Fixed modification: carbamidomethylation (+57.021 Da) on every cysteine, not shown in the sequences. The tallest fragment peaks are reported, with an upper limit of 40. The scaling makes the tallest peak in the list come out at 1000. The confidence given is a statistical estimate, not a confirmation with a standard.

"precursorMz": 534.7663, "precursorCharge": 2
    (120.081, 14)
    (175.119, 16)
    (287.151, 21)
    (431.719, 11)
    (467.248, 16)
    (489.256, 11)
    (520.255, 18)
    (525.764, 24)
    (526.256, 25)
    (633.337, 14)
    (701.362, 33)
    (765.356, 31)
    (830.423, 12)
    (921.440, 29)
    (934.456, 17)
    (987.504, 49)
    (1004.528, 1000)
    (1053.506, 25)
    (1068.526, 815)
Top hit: FRSELM(ox)NR (90%)
Elemental formula: C44H73N15O14S; Mass error: -0.2 ppm; Matched intensity: 46%; Cleavages seen: 4 of 7; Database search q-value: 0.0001
Identified fragments:
    (120.081, 14) [immonium F]
    (175.119, 16) [y1+]
    (287.151, 21) [b2-NH3+]
    (431.719, 11) [?]
    (467.248, 16) [?]
    (489.256, 11) [?]
    (520.255, 18) [b4+]
    (525.764, 24) [precursor-H2O++]
    (526.256, 25) [precursor-NH3++]
    (633.337, 14) [b5+]
    (701.362, 33) [y6-CH4SO+]
    (765.356, 31) [y6+]
    (830.423, 12) [?]
    (921.440, 29) [?]
    (934.456, 17) [?]
    (987.504, 49) [?]
    (1004.528, 1000) [?]
    (1053.506, 25) [?]
    (1068.526, 815) [precursor+]

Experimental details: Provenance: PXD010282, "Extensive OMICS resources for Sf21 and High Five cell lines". The study covers Spodoptera frugiperda and Trichoplusia ni. Conditions of this sample: strain: High Five; material: cells; extract: tryptic peptides, high pH reversed-phase prefractionated; method: MaxQuant Andromeda peak list, HCD FTMS. Proteins were proteolysed with trypsin. Charge deconvolution was applied to those fragments whose charge was readable.